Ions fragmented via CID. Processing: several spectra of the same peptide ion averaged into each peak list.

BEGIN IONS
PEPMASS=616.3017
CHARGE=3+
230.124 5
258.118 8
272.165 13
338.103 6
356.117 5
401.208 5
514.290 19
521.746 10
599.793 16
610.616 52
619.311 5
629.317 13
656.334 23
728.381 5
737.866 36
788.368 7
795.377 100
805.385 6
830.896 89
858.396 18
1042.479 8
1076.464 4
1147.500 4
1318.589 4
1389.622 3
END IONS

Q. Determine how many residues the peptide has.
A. It has 15 residues.

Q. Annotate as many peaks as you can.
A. a2 (230.124), b2 (258.118), y2 (272.165), y3 (401.208), y4 (514.290), y9^2 (521.746), y10^2 (599.793), prec-17^3 (610.616), y5 (629.317), y11^2 (656.334), y6 (728.381), y12^2 (737.866), y13^2 (795.377), b6 (805.385), y14^2 (830.896), y9 (1042.479)

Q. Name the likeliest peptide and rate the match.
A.
1. WADYLRPGC(cam)VDIEPR (confidence 99%)

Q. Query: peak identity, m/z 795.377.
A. m/z 795.377, ion y13^2, the last 13 residues (DYLRPGCVDIEPR), charge 2+.